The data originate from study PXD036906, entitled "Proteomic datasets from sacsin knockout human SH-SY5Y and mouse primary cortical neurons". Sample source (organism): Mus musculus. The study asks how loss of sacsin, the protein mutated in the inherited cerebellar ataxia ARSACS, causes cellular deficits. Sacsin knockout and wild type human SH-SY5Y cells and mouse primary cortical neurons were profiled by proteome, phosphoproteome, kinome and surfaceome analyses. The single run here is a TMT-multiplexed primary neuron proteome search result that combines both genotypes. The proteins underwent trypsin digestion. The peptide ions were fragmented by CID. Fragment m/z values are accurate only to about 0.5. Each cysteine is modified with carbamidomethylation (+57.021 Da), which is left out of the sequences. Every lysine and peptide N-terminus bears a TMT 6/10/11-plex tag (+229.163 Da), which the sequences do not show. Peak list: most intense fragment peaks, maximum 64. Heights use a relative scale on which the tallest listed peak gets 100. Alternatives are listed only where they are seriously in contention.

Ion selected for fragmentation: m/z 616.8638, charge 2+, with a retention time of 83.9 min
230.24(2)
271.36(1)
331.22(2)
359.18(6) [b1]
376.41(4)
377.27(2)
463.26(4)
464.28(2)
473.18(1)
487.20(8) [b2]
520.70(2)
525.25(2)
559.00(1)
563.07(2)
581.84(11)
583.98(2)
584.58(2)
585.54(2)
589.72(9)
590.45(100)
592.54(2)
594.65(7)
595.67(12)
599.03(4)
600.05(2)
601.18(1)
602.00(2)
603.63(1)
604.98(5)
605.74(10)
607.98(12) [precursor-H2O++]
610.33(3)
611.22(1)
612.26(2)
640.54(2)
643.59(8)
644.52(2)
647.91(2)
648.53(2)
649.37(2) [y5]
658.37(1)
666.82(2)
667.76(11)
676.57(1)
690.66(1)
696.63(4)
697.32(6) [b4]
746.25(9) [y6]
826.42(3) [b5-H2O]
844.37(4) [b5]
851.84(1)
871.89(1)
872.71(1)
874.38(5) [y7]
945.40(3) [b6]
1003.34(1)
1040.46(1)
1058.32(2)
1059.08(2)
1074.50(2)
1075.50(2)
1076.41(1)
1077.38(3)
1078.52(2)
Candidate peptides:
1. EQPLFTLR: 99%
Formula: C54[13C]4H94N13[15N]O15 | Monoisotopic mass: 1231.7128 Da | Error: +0.2 ppm | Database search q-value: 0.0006 | Source protein: Akirin-2 (Akirin2, B1AXD8) | Neutral mass: 1231.713 Da | Order not shown by the fragments: L7-R8